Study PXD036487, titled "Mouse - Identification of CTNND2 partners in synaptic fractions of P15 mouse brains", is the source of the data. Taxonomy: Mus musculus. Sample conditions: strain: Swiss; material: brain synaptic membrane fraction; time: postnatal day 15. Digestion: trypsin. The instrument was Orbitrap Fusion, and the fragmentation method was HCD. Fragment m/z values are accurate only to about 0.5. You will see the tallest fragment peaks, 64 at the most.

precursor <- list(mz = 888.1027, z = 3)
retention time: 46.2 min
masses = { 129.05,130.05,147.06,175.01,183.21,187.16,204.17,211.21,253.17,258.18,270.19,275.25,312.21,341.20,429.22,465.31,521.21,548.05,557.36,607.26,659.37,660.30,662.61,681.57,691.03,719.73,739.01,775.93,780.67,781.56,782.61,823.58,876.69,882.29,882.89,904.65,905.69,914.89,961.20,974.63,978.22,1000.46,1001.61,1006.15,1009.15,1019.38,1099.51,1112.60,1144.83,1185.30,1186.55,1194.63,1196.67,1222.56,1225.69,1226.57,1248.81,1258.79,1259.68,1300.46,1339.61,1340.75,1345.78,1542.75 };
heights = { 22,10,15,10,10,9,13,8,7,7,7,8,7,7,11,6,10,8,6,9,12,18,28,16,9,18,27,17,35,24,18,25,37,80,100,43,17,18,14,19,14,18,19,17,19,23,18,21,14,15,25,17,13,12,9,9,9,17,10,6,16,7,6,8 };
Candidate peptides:
1. IRTLTEPSVDLNHSEDFTSSSAQK (near certain)
Elemental formula: C112H180N32O43 | Calculated mass: 2661.2882 Da | Precursor mass error: -0.7 ppm | Share of listed intensity explained: 46% | Bond coverage: 12 of 23 | Species: Mus musculus | Neutral mass: 2661.286 Da | Order not fixed by the main ion series: I1-R2, T3-S8, V9-D10, E15-D16, S19-A22
Fragment matches: y1 at 147.06 | b2-NH3 at 253.17 | y2-NH3 at 258.18 | b2 at 270.19 | y2 at 275.25 | y6 at 607.26 | y12++ at 662.61 | y13++ at 719.73 | b13++ at 739.01 | y14++ at 775.93 | precursor-H2O+++ at 882.29 | y16++ at 882.89 | b16++ at 904.65 | b17++ at 978.22 | y10 at 1099.51 | b10 at 1112.60 | y11 at 1186.55 | b22++ at 1194.63 | b11 at 1225.69 | b23++ at 1258.79 | b12 at 1339.61 | b12 iso1 at 1340.75